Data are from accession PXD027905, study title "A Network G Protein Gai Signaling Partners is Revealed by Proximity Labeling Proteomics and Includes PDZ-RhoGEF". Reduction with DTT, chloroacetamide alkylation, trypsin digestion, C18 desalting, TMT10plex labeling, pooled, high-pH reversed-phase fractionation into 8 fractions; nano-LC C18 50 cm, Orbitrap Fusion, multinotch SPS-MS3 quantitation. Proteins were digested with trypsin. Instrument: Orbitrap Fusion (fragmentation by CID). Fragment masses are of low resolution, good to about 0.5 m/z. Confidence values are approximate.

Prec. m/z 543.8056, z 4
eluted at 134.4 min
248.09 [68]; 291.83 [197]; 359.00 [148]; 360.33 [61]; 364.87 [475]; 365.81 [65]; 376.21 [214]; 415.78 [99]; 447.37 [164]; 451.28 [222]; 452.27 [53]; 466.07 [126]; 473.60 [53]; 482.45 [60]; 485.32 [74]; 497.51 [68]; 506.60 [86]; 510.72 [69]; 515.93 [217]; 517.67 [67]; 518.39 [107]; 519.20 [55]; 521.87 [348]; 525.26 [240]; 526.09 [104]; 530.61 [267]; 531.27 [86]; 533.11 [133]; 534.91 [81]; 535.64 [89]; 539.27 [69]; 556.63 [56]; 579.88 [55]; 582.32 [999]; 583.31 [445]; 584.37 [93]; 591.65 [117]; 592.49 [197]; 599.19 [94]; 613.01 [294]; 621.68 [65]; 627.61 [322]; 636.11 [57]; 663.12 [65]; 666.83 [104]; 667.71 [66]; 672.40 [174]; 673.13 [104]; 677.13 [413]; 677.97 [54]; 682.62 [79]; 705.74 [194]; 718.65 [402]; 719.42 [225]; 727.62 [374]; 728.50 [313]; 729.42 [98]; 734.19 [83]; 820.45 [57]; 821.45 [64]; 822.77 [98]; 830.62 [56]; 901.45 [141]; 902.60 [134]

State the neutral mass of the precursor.
Using (m/z − 1.00728) × 4, the mass is 2171.193 Da.

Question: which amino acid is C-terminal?
R (arginine).

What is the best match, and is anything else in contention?
(tmt)-K(tmt)EITFFQTHPYFR
ID confidence: 99%

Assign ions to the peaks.
291.83 y4++, 359.00 b2++, 466.07 b4++ or y7-H2O++, 485.32 y3, 531.27 b9+++, 582.32 y4, 583.31 y4 iso1, 613.01 b6++ or y9-H2O++, 672.40 y10++, 677.13 b7++, 718.65 b8-H2O++, 727.62 b8++, 820.45 y6